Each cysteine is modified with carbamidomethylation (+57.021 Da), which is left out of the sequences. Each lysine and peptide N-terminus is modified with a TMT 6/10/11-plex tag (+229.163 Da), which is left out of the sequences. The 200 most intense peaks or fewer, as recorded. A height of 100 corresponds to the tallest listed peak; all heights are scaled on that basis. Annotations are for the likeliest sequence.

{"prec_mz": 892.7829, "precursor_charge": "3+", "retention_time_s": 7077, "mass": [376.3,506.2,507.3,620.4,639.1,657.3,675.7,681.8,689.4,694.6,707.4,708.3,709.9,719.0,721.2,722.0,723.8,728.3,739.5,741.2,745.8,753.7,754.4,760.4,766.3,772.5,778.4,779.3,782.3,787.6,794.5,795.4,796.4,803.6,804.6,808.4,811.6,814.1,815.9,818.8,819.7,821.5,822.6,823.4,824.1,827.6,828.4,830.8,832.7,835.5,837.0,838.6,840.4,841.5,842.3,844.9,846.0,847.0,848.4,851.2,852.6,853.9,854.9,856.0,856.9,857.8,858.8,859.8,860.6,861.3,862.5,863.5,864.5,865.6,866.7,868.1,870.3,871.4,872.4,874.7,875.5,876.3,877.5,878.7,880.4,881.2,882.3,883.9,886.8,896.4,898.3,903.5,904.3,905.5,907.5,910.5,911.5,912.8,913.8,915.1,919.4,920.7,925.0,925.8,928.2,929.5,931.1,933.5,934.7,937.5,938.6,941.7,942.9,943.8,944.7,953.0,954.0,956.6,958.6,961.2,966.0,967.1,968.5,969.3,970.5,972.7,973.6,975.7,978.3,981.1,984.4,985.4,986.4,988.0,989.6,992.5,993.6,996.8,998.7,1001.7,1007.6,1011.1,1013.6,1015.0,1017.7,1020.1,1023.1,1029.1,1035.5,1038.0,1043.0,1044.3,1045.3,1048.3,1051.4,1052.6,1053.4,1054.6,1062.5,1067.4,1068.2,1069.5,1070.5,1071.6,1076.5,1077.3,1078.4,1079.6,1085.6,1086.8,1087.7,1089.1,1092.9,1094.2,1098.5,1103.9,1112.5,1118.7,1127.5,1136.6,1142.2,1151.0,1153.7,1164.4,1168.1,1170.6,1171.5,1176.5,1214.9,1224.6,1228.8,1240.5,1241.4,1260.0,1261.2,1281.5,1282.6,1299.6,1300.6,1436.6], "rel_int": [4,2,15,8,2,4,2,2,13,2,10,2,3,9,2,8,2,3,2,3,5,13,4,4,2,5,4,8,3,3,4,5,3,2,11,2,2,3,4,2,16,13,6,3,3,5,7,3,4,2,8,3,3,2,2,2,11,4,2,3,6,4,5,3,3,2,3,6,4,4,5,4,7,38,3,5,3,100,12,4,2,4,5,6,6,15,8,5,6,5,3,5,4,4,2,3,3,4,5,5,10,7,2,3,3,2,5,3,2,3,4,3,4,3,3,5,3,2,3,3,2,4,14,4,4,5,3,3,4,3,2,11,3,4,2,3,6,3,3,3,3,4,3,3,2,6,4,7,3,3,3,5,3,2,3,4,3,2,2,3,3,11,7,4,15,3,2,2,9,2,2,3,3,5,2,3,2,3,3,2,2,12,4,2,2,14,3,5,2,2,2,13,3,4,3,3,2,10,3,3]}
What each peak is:
376.3: y1 +K
507.3: y2 +M
620.4: y3 +I
707.4: y4 +S
821.5: y5 +N
968.5: y6 +F
1069.5: y7 +T
1170.6: y8 +T
1299.6: y9 +E
719.0: y10 2+ +H
910.5: b6
1127.5: b8 +CG
1240.5: b9 +I
753.7: b11 2+ +HE
804.6: b12 2+ +T
985.4: b15 2+ +TFN
1085.6: b17 2+ +SI
846.0: b13-H2O 2+
1076.5: b17-H2O 2+
689.4: b10 2+ or y4-H2O
1151.0: b18 2+ or y18 2+
708.3: y4 iso1
822.6: y5 iso1
969.3: y6 iso1
1171.5: y8 iso1
1241.4: b9 iso1
1300.6: y9 iso1
Best match: FLGM(+15.99)ESCGIHETTFNSIMK [confident]
Modified residues: oxidation on M4; Molecular formula: C111[13C]8H188N26[15N]2O35S3; Calculated monoisotopic mass: 2675.3163 Da; Precursor error: +3.9 ppm; Backbone bonds with an ion: 12 of 18; Measured neutral mass: 2675.327 Da; Cleavage: one end was not made by the enzyme

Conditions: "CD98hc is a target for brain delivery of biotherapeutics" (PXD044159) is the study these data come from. Sample origin: Homo sapiens. The sample was digested using trypsin. Setup: Orbitrap Fusion, CID. Expect fragment mass errors of up to 0.5 m/z.